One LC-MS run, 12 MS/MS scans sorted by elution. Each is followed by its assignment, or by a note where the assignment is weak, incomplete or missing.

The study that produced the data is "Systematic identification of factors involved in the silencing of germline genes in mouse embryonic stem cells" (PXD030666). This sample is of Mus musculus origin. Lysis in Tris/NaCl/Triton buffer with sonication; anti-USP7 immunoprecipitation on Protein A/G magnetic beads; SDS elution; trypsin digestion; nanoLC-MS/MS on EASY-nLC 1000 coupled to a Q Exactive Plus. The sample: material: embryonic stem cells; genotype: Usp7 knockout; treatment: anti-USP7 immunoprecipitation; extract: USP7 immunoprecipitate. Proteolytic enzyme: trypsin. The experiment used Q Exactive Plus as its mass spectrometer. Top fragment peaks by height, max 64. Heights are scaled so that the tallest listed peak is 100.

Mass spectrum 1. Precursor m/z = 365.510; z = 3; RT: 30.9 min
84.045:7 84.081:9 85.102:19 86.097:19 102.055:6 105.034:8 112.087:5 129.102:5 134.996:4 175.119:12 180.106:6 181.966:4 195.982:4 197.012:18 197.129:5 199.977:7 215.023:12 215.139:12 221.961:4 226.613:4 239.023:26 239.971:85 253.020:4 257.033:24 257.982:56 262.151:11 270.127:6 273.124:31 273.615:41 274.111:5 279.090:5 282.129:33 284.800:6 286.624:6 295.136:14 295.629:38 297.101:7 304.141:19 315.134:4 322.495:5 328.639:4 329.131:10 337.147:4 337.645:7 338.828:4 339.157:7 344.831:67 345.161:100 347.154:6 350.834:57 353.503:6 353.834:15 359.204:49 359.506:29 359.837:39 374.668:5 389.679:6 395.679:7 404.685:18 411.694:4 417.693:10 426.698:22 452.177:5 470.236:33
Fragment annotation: none
Best hit: no confident match

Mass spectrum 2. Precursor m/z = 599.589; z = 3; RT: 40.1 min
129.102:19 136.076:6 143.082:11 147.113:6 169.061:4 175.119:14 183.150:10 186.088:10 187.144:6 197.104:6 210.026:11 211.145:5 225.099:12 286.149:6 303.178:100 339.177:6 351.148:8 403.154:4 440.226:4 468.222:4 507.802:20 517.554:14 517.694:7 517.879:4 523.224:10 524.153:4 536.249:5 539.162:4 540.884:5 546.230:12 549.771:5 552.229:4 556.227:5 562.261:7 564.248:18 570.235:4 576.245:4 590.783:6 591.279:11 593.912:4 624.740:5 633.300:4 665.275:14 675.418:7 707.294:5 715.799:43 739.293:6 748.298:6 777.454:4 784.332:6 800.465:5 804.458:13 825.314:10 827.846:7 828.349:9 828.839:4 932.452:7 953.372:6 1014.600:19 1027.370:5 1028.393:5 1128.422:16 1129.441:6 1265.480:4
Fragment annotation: 175.119 -> y1, 303.178 -> y2, 562.261 -> y5, 633.300 -> y6, 665.275 -> y12^2, 715.799 -> y13^2, 784.332 -> y14^2, 523.224 -> y14^3, 827.846 -> y15^2, 143.082 -> b2, 468.222 -> b5, 953.372 -> b9, 286.149 -> y2-17, 707.294 -> y13-17^2, 739.293 -> b15-17^2, 440.226 -> a5, 593.912 -> p-17^3, 828.349 -> y15^2 13C
Best hit: AASHTSDFNPNAGSDQR plus a sodium ion in place of a proton (+21.982 Da), site not determined
Assignment confidence: highly likely, 90%
Runners-up: none close

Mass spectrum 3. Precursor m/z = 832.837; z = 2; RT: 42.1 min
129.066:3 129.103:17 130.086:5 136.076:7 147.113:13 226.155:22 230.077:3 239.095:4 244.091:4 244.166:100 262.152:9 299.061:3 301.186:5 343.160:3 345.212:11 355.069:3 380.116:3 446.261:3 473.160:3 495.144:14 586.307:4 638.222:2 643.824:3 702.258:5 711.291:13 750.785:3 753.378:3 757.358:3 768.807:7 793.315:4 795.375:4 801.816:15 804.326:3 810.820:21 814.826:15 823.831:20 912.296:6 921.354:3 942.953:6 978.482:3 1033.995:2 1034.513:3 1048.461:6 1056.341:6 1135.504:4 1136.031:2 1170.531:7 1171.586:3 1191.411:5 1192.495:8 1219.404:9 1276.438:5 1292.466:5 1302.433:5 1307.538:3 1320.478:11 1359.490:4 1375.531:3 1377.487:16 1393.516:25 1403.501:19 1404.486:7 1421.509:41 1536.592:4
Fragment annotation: 147.113 -> y1, 244.166 -> y2, 345.212 -> y3, 446.261 -> y4, 753.378 -> y7, 1048.461 -> y10, 1135.504 -> y11, 1192.495 -> y12, 1307.538 -> y13, 711.291 -> y14^2, 1536.592 -> y15, 768.807 -> y15^2, 804.326 -> y16^2, 129.066 -> b2, 244.091 -> b3, 473.160 -> b5, 912.296 -> b10, 1056.341 -> b12, 1219.404 -> b13, 1320.478 -> b14, 1421.509 -> b15, 129.103 -> y1-18, 130.086 -> y1-17, 226.155 -> y2-18, 1302.433 -> b14-18, 1403.501 -> b15-18, 1404.486 -> b15-17, 1191.411 -> a13, 1292.466 -> a14, 1393.516 -> a15, 823.831 -> p-18^2, 230.077 -> int(DN), 136.076 -> imm(Y)
Best hit: GADNDGSGSESGYTTPK + a sodium ion in place of a proton (+21.982 Da) (site open)
Assignment confidence: highly likely, 90%
Runners-up: none close

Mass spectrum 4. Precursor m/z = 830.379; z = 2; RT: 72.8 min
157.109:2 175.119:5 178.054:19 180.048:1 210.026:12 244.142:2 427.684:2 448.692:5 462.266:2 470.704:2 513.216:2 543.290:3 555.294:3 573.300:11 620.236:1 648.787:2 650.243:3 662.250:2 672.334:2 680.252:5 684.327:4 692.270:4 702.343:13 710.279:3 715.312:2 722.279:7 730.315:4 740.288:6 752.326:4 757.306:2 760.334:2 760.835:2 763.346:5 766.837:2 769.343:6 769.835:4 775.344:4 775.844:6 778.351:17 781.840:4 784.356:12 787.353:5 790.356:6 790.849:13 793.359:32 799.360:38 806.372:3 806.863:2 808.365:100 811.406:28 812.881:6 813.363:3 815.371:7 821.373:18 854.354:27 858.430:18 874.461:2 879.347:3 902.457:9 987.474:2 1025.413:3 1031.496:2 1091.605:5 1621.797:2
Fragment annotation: 175.119 -> y1, 462.266 -> y4, 648.787 -> y11^2, 902.457 -> b8, 157.109 -> y1-18, 244.142 -> y2-18, 573.300 -> y5-18, 740.288 -> y6-18, 448.692 -> y7-18^2, 874.461 -> a8, 821.373 -> p-18^2
Best hit: VYTMGPPREELSSR with a calcium ion in place of two protons (+37.947 Da) (unlocalised)
Assignment confidence: about even, 40%
Runners-up: none close

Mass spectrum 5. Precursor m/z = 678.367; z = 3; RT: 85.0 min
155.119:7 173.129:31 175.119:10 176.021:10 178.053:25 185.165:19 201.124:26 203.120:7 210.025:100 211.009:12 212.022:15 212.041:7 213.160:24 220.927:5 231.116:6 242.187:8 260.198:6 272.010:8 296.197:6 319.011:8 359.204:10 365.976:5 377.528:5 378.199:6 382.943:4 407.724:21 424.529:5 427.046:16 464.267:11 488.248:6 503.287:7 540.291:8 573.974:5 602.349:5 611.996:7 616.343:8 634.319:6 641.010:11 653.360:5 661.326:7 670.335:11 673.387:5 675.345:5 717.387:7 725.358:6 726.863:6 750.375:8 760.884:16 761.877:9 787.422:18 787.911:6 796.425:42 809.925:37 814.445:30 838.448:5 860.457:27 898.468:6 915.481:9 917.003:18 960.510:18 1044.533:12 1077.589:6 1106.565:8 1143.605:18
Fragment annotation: 175.119 -> y1, 359.204 -> y3, 488.248 -> y4, 616.343 -> y5, 717.387 -> y6, 814.445 -> y7, 407.724 -> y7^2, 464.267 -> y8^2, 653.360 -> y11^2, 809.925 -> y14^2, 860.457 -> y15^2, 917.003 -> y16^2, 960.510 -> y17^2, 201.124 -> b2, 1106.565 -> b10, 796.425 -> y7-18, 296.197 -> b3-18, 173.129 -> a2
Best hit: LSLTPTDVKELPTKEPSR plus a sodium ion in place of a proton (+21.982 Da), site not determined
Assignment confidence: highly likely, 90%
Runners-up: none close

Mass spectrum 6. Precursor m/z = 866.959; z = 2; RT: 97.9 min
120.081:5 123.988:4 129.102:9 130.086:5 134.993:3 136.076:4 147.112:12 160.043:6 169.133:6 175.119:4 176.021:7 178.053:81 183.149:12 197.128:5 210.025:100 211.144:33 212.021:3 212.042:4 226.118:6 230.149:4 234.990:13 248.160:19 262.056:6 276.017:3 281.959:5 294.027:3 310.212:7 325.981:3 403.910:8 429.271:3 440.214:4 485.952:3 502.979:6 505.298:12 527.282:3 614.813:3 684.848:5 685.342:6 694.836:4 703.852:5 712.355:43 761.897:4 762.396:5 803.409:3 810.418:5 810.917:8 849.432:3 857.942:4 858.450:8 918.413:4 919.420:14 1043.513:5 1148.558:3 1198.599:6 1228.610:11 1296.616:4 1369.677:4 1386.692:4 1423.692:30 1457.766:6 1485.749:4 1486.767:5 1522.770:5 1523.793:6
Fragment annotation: 147.112 -> y1, 248.160 -> y2, 505.298 -> y5, 1198.599 -> y11, 1423.692 -> y13, 712.355 -> y13^2, 1522.770 -> y14, 761.897 -> y14^2, 810.418 -> y15^2, 211.144 -> b2, 310.212 -> b3, 1228.610 -> b11, 1386.692 -> b13, 1485.749 -> b14, 129.102 -> y1-18, 130.086 -> y1-17, 230.149 -> y2-18, 703.852 -> y13-17^2, 1369.677 -> b13-17, 183.149 -> a2, 1457.766 -> a14, 857.942 -> p-18^2, 858.450 -> p-17^2, 762.396 -> y14^2 13C, 810.917 -> y15^2 13C
Best hit: LPVPQNEVITDASVTK, carrying a sodium ion in place of a proton (+21.982 Da) at an undetermined site
Assignment confidence: highly likely, 90%
Runners-up: none close

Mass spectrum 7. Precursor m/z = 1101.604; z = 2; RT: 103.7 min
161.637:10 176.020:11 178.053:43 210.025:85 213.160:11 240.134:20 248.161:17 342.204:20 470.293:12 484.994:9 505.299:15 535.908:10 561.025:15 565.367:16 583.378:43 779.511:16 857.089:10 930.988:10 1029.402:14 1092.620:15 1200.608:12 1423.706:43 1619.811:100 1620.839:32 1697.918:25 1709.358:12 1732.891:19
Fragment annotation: 248.161 -> y2, 505.299 -> y5, 1423.706 -> y13, 1619.811 -> y15, 1732.891 -> y16, 930.988 -> y17^2, 213.160 -> b2, 342.204 -> b3, 470.293 -> b4, 583.378 -> b5, 779.511 -> b7, 1697.918 -> b15, 565.367 -> b5-18
Best hit: LVEKLPVPQNEVITDASVTK and a sodium ion in place of a proton (+21.982 Da), position not fixed by the fragments
Assignment confidence: about even, 40%
Runners-up: none close

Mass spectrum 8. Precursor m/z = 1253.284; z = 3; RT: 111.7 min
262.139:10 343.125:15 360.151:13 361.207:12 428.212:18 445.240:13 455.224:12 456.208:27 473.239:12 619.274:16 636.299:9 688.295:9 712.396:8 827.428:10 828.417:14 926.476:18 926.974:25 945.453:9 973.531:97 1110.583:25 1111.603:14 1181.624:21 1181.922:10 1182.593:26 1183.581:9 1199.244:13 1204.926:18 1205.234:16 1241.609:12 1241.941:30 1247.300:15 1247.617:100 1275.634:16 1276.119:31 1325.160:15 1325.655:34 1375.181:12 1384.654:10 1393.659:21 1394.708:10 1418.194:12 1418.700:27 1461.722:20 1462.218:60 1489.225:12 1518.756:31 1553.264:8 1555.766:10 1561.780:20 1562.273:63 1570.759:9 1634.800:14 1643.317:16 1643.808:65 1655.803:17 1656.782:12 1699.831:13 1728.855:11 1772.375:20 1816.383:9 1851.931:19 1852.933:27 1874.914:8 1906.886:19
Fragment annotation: none
Best hit: none found

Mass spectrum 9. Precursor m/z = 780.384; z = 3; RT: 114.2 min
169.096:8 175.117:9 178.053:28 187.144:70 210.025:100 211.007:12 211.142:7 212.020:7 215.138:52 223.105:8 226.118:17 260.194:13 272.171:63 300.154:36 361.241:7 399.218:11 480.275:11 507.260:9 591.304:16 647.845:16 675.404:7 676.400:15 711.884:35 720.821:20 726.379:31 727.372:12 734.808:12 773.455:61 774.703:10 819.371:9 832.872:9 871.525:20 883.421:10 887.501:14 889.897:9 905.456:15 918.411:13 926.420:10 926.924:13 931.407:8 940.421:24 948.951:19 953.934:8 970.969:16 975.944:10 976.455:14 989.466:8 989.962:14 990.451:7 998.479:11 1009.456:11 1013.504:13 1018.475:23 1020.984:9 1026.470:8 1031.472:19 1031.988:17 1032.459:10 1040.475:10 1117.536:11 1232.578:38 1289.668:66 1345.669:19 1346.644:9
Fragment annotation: 260.194 -> y2, 361.241 -> y3, 675.404 -> y7, 871.525 -> y9, 905.456 -> y18^2, 970.969 -> y19^2, 300.154 -> b3, 399.218 -> b4, 774.703 -> p-17^3
Best hit: ADIVMTQTPASVSEPVGGTVTIK + a calcium ion in place of two protons (+37.947 Da) (site open)
Assignment confidence: about even, 40%
Runners-up: none close

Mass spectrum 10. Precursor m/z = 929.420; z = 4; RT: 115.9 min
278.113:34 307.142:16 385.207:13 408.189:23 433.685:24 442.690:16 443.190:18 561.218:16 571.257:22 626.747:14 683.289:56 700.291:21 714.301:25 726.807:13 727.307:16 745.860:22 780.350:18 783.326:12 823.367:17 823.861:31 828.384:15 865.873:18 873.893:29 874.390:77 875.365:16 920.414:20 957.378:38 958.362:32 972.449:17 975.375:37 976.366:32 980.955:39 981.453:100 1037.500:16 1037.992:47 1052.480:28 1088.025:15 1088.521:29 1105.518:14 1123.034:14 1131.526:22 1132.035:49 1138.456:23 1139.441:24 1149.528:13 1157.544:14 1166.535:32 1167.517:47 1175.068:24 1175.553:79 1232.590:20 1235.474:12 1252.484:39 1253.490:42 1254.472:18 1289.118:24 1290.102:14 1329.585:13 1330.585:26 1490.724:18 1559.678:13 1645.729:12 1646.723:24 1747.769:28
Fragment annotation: 307.142 -> y2, 408.189 -> y3, 571.257 -> y4, 700.291 -> y5, 828.384 -> y6, 1052.480 -> y8, 1167.517 -> y9, 1330.585 -> y10, 1559.678 -> y12, 780.350 -> y12^2, 1646.723 -> y13, 823.861 -> y13^2, 1747.769 -> y14, 874.390 -> y14^2, 981.453 -> y16^2, 1037.992 -> y17^2, 1088.521 -> y18^2, 1132.035 -> y19^2, 1175.553 -> y20^2, 1289.118 -> y22^2, 714.301 -> b7, 975.375 -> b9, 1138.456 -> b10, 1252.484 -> b11, 865.873 -> y14-17^2, 972.449 -> y16-18^2, 1123.034 -> y19-18^2, 1166.535 -> y20-18^2, 957.378 -> b9-18, 958.362 -> b9-17, 1235.474 -> b11-17, 1645.729 -> b29-17^2, 278.113 -> int(YN), 1253.490 -> b11 13C
Best hit: TPQNSADC[+57.0215]TYNLSSTLTLTSTQYN[+0.9840]SHKEYTC[+57.0215]K
Assignment confidence: highly likely, 95%
Runners-up: none close

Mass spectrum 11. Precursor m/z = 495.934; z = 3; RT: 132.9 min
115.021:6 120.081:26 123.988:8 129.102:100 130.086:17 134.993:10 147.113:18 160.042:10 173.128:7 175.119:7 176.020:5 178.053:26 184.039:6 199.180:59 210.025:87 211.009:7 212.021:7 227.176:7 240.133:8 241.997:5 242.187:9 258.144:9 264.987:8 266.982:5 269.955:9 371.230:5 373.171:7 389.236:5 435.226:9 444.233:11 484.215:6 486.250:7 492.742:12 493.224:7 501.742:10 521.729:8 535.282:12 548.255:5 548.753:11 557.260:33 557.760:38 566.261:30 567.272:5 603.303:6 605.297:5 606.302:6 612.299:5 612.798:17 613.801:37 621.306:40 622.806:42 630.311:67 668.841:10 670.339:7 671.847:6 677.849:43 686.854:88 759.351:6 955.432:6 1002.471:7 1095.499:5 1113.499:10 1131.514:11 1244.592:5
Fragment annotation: 147.113 -> y1, 444.233 -> y7^2, 1002.471 -> y8, 501.742 -> y8^2, 1131.514 -> y9, 566.261 -> y9^2, 630.311 -> y10^2, 686.854 -> y11^2, 227.176 -> b2, 670.339 -> b11^2, 129.102 -> y1-18, 130.086 -> y1-17, 435.226 -> y7-18^2, 492.742 -> y8-18^2, 493.224 -> y8-17^2, 1113.499 -> y9-18, 557.260 -> y9-18^2, 557.760 -> y9-17^2, 621.306 -> y10-18^2, 677.849 -> y11-18^2, 199.180 -> a2, 240.133 -> int(KE-18), 242.187 -> int(LK), 258.144 -> int(KE), 371.230 -> int(LKE), 373.171 -> int(KED), 486.250 -> int(LKED), 120.081 -> imm(F)
Best hit: ILKEDILSFLEK with a calcium ion in place of two protons (+37.947 Da) (unlocalised)
Assignment confidence: highly likely, 90%
Runners-up: none close

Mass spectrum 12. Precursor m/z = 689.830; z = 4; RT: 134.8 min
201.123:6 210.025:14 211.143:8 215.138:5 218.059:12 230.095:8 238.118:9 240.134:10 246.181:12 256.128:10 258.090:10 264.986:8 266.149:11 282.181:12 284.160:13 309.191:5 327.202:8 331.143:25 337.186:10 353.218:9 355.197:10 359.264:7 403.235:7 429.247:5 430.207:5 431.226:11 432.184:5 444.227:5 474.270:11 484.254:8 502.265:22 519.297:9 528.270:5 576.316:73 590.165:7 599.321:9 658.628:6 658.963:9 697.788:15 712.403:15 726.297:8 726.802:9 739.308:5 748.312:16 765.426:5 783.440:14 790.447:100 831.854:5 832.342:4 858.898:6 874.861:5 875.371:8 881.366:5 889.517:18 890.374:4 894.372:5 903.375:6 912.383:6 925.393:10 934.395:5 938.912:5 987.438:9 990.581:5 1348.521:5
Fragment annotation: 246.181 -> y2, 359.264 -> y3, 519.297 -> y4, 576.316 -> y5, 790.447 -> y7, 889.517 -> y8, 858.898 -> y16^2, 938.912 -> y17^2, 987.438 -> y18^2, 256.128 -> b3, 355.197 -> b4, 502.265 -> b5, 599.321 -> b6, 712.403 -> b7, 783.440 -> b8, 238.118 -> b3-18, 337.186 -> b4-18, 484.254 -> b5-18, 765.426 -> b8-18, 327.202 -> a4, 474.270 -> a5, 201.123 -> int(TV), 211.143 -> int(PL), 215.138 -> int(TL), 218.059 -> int(C[+57.0215]G), 230.095 -> int(PC[+57.0215]-28), 258.090 -> int(PC[+57.0215]), 266.149 -> int(PSV-18), 282.181 -> int(PLA), 284.160 -> int(PSV), 331.143 -> int(LGC[+57.0215]), 429.247 -> int(FPLA), 431.226 -> int(PSVF), 444.227 -> int(LGC[+57.0215]L)
Best hit: APSVFPLAPC[+57.0215]C[+57.0215]GDTPSSTVTLGC[+57.0215]LVK with a sodium ion in place of a proton (+21.982 Da); the site is not settled
Assignment confidence: highly likely, 90%
Runners-up: none close